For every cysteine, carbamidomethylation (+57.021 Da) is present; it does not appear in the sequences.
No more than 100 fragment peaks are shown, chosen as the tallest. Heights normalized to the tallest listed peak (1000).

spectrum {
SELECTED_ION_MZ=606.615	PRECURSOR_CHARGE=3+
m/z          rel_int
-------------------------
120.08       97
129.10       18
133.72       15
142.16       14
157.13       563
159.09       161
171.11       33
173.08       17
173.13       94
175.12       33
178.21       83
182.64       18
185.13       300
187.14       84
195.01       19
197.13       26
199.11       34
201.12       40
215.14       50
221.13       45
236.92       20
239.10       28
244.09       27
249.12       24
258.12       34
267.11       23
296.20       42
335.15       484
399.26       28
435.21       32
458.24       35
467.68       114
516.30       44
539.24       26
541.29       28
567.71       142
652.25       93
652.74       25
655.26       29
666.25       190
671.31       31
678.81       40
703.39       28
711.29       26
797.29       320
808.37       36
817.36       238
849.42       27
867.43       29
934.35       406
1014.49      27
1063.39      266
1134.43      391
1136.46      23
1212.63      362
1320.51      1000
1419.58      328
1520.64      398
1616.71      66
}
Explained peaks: 175.12 is y1 +R, 335.15 is y2 +C, 666.25 is y5 +SED, 797.29 is y6 +M, 934.35 is y7 +H, 467.68 is y7 2+, 1063.39 is y8 +E, 1134.43 is y9 +A, 567.71 is y9 2+, 1320.51 is y10 +W, 1419.58 is y11 +V, 1520.64 is y12 +T, 817.36 is y13 2+ +L, 185.13 is b2 +AL, 399.26 is b4 +LT, 652.25 is y10-NH3 2+, 1616.71 is y13-NH3, 157.13 is a2, 173.13 is internal TV-CO, 187.14 is internal LT-CO, 197.13 is internal LT-H2O, 201.12 is internal TV, 215.14 is internal LT, 258.12 is internal WA, 267.11 is internal EH, 458.24 is internal TVWA, 159.09 is immonium W
Call: ALLTVWAEHMSEDCR (prob. 99%)
PTMs: only the fixed ones; Cleavages seen: 11 of 14; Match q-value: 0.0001; Order taken from the database: A1-L2, S11-D13

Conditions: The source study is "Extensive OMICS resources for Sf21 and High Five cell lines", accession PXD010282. Organisms in this study: Spodoptera frugiperda and Trichoplusia ni. Sample details: strain: High Five; material: cells; extract: tryptic peptides, high pH reversed-phase prefractionated; method: MaxQuant Andromeda peak list, HCD FTMS. The protease used was trypsin. Processing: isotope clusters collapsed and converted to charge 1; other peaks left as measured.